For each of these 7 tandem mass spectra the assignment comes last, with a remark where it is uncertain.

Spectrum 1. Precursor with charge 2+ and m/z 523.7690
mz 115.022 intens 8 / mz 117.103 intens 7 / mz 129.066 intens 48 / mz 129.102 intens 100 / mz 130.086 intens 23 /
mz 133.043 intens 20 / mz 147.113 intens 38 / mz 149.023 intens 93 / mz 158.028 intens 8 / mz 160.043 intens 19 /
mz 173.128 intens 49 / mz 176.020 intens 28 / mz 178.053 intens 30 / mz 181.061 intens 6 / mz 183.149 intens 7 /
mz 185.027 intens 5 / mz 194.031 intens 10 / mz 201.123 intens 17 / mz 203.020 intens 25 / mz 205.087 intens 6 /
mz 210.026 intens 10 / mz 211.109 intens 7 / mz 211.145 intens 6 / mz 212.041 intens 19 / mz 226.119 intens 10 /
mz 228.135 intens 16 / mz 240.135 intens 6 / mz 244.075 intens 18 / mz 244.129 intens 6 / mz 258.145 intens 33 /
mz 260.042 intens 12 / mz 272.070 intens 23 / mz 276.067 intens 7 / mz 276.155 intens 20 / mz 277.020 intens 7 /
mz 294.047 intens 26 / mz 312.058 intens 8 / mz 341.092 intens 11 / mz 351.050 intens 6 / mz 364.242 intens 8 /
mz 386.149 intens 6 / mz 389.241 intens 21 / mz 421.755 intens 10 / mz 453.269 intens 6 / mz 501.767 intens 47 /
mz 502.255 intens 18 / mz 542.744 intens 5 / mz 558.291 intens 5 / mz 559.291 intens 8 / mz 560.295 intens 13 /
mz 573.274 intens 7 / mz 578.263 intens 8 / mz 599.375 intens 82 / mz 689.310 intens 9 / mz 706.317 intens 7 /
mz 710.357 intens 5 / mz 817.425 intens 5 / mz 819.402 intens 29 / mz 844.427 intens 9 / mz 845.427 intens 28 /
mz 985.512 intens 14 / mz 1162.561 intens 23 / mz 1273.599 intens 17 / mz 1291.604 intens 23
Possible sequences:
  VQLQAAC[Carbamidomethyl]EK, 90%
Explained intensity: 25%
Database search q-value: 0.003
Labelled peaks: y1-H2O 129.102, y1-NH3 130.086, immonium C(cam) 133.043, y1 147.113, b2-NH3 211.109, b2 228.135, y2-H2O 258.145, y2 276.155, y5 578.263, y6 706.317, y7 819.402

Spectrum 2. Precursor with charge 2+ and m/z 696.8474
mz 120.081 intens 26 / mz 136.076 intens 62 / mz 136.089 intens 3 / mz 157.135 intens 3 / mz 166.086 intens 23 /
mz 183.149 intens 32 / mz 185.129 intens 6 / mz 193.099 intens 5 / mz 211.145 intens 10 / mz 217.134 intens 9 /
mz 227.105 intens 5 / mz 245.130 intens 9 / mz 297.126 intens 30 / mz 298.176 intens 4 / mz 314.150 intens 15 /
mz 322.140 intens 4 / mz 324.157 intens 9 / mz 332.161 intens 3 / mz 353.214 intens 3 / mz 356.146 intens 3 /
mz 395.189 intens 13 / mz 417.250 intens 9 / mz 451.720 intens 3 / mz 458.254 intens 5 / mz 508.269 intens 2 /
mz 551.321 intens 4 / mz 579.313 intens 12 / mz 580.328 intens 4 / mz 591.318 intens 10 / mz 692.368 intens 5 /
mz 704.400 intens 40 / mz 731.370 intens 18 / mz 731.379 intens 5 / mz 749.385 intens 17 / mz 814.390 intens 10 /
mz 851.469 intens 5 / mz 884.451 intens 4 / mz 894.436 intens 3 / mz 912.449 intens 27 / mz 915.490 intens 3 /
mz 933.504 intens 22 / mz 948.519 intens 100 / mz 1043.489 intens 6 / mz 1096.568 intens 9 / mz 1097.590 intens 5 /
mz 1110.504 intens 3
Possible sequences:
  IAPPEAPVTGYMF, 99%
Explained intensity: 40%
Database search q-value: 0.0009
Labelled peaks: immonium F 120.081, immonium Y 136.076, a2 157.135, y1 166.086, b2 185.129, y2 297.126, internal PVT 298.176, internal TGY 322.140, internal PPE 324.157, internal APPE 395.189, a6 551.321, b6 579.313, internal PPEAPV 591.318, b10-H2O 915.490, b10 933.504, b11 1096.568

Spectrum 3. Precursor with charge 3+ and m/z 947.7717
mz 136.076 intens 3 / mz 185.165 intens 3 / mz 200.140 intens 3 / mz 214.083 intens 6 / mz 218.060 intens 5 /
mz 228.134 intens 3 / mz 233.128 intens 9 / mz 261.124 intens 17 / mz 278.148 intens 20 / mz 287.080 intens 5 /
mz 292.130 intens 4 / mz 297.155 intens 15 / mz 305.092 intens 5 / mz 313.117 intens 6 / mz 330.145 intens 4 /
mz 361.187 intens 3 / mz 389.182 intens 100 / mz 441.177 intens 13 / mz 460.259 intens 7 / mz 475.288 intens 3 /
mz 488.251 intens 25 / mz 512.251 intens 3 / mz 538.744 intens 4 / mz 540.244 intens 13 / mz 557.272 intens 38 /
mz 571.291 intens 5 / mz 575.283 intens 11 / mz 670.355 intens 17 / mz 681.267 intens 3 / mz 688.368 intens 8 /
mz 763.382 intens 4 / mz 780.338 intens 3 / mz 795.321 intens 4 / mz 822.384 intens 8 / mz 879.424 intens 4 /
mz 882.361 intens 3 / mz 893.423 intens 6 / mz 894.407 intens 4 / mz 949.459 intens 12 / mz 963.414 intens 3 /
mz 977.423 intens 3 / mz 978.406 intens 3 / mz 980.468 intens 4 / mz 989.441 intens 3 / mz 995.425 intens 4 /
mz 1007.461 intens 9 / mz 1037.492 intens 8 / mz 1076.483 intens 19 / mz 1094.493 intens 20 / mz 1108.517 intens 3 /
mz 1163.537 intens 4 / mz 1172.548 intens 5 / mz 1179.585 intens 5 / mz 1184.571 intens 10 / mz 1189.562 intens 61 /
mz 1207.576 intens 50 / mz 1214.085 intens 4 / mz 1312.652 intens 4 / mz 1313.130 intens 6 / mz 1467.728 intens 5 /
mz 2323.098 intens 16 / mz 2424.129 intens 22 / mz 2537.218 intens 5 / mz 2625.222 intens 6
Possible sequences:
  GC[Carbamidomethyl]SLTC[Carbamidomethyl]AQFHPDGLIFGTGTMDSQIK, 90%
Explained intensity: 14%
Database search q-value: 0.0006
Labelled peaks: b2 218.060, b3-H2O 287.080, b3 305.092, y6++ 361.187, y4 475.288, y8 879.424, b16-NH3++ 894.407, y9 980.468, y10 1037.492, y11 1184.571, y21 2323.098, y22 2424.129, y23 2537.218

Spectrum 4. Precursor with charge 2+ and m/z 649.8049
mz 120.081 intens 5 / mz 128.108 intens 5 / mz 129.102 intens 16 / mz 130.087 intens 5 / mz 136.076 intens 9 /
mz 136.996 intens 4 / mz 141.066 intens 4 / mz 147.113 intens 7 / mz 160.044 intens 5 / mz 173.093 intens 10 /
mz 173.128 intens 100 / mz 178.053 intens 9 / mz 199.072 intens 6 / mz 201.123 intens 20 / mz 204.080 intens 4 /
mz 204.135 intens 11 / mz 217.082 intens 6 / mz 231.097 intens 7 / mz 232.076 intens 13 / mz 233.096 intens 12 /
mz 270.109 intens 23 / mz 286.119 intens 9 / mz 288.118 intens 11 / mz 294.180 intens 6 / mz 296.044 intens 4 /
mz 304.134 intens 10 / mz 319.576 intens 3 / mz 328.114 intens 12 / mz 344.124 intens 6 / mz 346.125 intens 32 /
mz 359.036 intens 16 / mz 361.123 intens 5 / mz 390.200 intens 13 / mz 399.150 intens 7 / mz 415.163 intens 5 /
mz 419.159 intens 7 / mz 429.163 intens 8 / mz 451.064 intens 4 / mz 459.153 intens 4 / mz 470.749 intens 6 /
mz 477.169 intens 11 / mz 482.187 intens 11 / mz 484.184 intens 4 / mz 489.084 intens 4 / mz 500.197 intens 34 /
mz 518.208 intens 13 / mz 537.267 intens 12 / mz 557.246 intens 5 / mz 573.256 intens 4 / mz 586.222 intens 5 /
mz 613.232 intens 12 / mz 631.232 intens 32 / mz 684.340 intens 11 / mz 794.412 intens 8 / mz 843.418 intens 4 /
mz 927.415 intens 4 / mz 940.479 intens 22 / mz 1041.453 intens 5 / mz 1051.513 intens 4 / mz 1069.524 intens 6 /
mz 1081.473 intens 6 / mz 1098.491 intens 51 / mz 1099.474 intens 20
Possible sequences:
  TVGNNEFFGEGK, 99%
Explained intensity: 36%
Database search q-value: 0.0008
Labelled peaks: immonium F 120.081, y1-H2O 129.102, y1-NH3 130.087, y1 147.113, a2 173.128, b2 201.123, y2 204.135, y4 390.200, y5 537.267, y6 684.340, y8 927.415, y9 1041.453, y10-NH3 1081.473, y10 1098.491

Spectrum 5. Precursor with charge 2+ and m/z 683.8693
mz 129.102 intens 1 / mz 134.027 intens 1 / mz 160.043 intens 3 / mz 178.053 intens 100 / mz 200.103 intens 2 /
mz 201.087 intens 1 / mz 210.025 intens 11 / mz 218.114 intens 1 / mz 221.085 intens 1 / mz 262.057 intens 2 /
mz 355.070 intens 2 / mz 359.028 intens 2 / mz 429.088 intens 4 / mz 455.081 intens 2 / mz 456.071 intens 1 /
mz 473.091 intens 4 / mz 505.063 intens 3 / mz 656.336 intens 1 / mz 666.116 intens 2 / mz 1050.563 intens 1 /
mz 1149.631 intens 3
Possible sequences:
  KPPLLNNADSVQA, 60%
Labelled peaks: y2-H2O 200.103, y2-NH3 201.087, y2 218.114, b10 1050.563, b11 1149.631

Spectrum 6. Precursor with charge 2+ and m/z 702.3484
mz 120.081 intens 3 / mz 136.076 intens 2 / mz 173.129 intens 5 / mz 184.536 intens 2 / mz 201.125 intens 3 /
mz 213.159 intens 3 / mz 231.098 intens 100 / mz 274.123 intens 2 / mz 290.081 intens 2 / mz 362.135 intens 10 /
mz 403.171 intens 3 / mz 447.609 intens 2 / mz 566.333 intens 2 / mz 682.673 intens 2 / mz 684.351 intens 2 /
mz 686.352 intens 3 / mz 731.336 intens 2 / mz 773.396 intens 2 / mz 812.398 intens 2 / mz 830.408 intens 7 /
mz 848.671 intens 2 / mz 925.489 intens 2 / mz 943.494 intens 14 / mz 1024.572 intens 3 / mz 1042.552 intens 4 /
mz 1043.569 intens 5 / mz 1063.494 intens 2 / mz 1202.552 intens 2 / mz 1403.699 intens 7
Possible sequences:
  VLEC[Carbamidomethyl]LASGIVMPD, 99%
Explained intensity: 75%
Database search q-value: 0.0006
Labelled peaks: b2 213.159, y2 231.098, internal C[Carbamidomethyl]L 274.123, internal EC[Carbamidomethyl] 290.081, y3 362.135, b6 686.352, b7 773.396, b8-H2O 812.398, b8 830.408, b9-H2O 925.489, b9 943.494, b10 1042.552

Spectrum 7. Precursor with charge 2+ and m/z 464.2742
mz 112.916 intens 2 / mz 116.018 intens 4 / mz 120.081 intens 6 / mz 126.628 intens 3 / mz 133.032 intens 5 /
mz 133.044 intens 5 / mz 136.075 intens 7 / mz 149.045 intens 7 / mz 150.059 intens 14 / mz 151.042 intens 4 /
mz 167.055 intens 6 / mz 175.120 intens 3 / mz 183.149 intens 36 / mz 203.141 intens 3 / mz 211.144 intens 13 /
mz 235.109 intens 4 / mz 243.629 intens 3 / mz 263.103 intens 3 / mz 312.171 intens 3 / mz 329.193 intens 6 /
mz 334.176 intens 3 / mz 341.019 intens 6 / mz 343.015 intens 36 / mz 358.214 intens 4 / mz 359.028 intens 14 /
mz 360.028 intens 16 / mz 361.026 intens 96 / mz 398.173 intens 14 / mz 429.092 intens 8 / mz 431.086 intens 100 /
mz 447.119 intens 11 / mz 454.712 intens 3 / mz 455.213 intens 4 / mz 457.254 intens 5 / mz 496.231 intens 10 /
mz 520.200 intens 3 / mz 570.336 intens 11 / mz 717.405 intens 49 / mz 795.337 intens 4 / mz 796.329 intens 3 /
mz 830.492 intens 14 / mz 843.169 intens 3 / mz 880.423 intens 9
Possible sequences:
  PIFLQPGR, 90%
Explained intensity: 27%
Labelled peaks: immonium F 120.081, y1 175.120, a2 183.149, b2 211.144, y3-NH3 312.171, y3 329.193, b3 358.214, y4 457.254, y5 570.336, y6 717.405, y7 830.492

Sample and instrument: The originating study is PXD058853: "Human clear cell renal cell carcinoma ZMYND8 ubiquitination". The sample material stems from Homo sapiens. The enzyme used for digestion was trypsin. Instrument | LTQ Orbitrap Elite. Fragment m/z values are singly charged equivalents where a charge could be assigned, and as recorded otherwise.